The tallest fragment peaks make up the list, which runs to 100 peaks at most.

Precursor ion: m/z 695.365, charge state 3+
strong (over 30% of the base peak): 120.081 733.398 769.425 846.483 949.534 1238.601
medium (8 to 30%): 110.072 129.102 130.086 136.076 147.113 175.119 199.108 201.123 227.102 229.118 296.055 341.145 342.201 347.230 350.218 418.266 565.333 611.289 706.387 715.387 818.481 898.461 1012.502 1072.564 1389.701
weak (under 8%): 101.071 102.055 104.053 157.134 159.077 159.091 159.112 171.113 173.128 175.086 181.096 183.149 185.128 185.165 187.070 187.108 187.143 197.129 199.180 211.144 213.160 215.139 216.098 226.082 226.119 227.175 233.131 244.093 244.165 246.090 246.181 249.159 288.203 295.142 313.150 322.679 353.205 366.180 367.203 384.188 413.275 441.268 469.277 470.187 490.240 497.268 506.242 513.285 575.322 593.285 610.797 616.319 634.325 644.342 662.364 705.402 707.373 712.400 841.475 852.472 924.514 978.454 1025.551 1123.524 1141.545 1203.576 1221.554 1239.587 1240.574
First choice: IVHPQSALPENEGFFATVK
P(correct): 99%
Could also be: n/a
Molecular formula: C96H146N24O28
Monoisotopic mass: 2083.0738 Da
Matched intensity: 66%
Backbone bonds with an ion: 16 of 18
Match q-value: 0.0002
Protein's organism: Danio rerio
Precursor neutral mass: 2083.073 Da
Stretches of unproven order: I1-V2, P4-Q5
Matched peaks: 147.113 y1, 246.181 y2, 347.230 y3, 418.266 y4, 565.333 y5, 712.400 y6, 769.425 y7, 898.461 y8, 1012.502 y9, 1141.545 y10, 1238.601 y11, 213.160 b2, 350.218 b3, 575.322 b5, 662.364 b6, 733.398 b7, 367.203 b7 2+, 846.483 b8, 129.102 y1-H2O, 130.086 y1-NH3, 201.123 y4-NH3 2+, 610.797 y11-H2O 2+, 611.289 y11-NH3 2+, 322.679 b6-H2O 2+, 715.387 b7-H2O, 185.165 a2, 705.402 a7, 818.481 a8, 157.134 internal AL-CO, 159.077 internal SA, 183.149 internal LP-CO, 185.128 internal AL, 187.070 internal EG, 199.108 internal PE-CO, 211.144 internal LP, 216.098 internal QS, 226.082 internal EN-H2O, 226.119 internal PQ, 227.102 internal PE, 244.093 internal EN, 295.142 internal FF, 313.150 internal PQS, 341.145 internal PEN, 366.180 internal FFA, 384.188 internal PQSA, 470.187 internal PENE, 497.268 internal PQSAL, 101.071 imm(Q), 102.055 imm(E), 110.072 imm(H), 120.081 imm(F)

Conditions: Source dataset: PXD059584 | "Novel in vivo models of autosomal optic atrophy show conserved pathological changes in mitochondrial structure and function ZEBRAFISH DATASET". Organism: Danio rerio. Sample details: material: larval heads. Digestion protease: trypsin. Spectra were acquired on Q Exactive. The software merged each recognised isotope cluster into one peak at charge 1.